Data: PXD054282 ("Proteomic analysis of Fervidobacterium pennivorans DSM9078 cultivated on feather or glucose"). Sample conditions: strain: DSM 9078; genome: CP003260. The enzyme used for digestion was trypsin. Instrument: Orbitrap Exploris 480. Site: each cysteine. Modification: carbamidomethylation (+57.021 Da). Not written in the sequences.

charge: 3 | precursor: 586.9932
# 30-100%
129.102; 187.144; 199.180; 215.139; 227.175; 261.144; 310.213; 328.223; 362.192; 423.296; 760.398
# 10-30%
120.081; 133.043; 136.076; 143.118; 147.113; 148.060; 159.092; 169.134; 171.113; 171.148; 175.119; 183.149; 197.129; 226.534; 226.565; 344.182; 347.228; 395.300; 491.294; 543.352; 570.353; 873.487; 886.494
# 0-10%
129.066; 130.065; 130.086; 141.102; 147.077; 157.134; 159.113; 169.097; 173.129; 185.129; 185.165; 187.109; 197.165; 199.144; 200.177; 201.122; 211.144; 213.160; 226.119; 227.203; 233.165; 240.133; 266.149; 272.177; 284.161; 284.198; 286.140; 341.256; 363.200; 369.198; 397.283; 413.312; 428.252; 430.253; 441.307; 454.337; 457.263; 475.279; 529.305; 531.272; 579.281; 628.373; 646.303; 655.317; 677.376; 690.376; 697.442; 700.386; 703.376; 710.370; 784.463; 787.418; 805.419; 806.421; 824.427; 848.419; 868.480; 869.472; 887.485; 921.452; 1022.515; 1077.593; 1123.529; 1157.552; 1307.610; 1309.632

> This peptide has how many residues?
16 amino acid residues.

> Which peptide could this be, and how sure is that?
* ISEKLESVLGCPVSIK (prob. 99%)

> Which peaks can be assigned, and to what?
129.102 = y1-H2O | 130.086 = y1-NH3 | 133.043 = imm C(cam) | 147.113 = y1 | 173.129 = a2 | 201.122 = b2 | 215.139 = y4-NH3²⁺ | 266.149 = internal PVS-H2O | 272.177 = y5²⁺ | 284.161 = internal PVS | 347.228 = y3 | 491.294 = b9-H2O²⁺ | 543.352 = y5 | 700.386 = b6 | 703.376 = y6 | 760.398 = y7 | 787.418 = b7 | 868.480 = b8-H2O | 869.472 = b8-NH3 | 873.487 = y8 | 886.494 = b8

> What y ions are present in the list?
y1, y3, y5, y6, y7 and y8.

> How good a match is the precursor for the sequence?
Theory gives m/z 586.9939; the error is then -1.1 ppm.

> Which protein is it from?
2-C-methyl-D-erythritol 2,4-cyclodiphosphate synthase (ispF, H9U9N6), residues 284 to 299.

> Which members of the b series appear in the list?
b2, b6, b7 and b8.